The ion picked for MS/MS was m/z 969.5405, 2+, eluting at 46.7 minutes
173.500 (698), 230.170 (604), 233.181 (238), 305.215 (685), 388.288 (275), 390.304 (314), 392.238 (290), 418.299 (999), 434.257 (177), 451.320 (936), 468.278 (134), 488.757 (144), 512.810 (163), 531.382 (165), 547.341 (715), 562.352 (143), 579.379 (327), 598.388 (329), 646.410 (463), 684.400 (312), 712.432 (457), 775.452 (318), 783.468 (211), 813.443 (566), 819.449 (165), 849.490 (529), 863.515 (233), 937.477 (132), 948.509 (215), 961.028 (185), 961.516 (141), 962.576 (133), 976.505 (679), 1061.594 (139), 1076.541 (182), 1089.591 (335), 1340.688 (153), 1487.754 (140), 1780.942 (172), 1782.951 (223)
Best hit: [+304.2071]-LEHEYIHNFK[+304.2071]
Reliability: 99%
Mods: a TMTpro tag on the N-terminus and a TMTpro tag on K10; Molecular formula: C78[13C]14H138N18[15N]4O23; Monoisotopic mass: 1937.0656 Da; Explained intensity: 59%; Bond coverage: 9 of 9; Observed mass: 1937.066 Da
Fragment ions:
- b1, 418.299
- y1, 451.320
- b2, 547.341
- whole tag, 305.215
- b5, 976.505
- b4, 813.443
- y4, 849.490
- y3, 712.432
- b6, 1089.591
- y2, 598.388
- a1, 390.304
- b3, 684.400
- a5, 948.509
- parent-NH3²⁺, 961.028
- b8, 1340.688
- b5²⁺, 488.757
- b9, 1487.754
- a6, 1061.594
- y5, 962.576

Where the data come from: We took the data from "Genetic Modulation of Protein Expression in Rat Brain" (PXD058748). This one is from Rattus norvegicus. Experimental condition: material: whole brain. Proteins were digested with trypsin. Note that the data were acquired on Orbitrap Fusion with HCD fragmentation.